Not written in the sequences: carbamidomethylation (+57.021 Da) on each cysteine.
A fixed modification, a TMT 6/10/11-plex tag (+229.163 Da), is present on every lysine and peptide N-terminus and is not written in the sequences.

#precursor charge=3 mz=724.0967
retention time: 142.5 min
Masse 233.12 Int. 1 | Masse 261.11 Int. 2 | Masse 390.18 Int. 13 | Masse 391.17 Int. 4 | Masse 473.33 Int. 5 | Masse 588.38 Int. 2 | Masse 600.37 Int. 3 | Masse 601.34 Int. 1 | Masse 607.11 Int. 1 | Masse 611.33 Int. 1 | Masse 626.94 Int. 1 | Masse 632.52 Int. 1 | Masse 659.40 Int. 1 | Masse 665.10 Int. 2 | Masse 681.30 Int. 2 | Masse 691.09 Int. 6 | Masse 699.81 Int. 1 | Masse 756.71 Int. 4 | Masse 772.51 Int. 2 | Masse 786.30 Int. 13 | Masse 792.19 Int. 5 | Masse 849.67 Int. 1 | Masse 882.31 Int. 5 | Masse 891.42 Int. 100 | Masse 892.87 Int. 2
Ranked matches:
* LLDLVEVNSSVLADPK (prob. 0.90)
PTMs: only the fixed ones; Intensity explained: 10%; Residues whose order the peaks leave open: L1-L12, P15-K16
Fragment assignments:
m/z 691.09: b11-H2O 2+
m/z 473.33: y2
m/z 756.71: b12 2+
m/z 588.38: y3

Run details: Species sampled: Homo sapiens. Experimental condition: fraction: 18. The protease here was trypsin. Fragmentation by CID; spectra measured on Orbitrap Fusion Lumos. Low-resolution MS/MS; allow 0.5 m/z on fragment masses.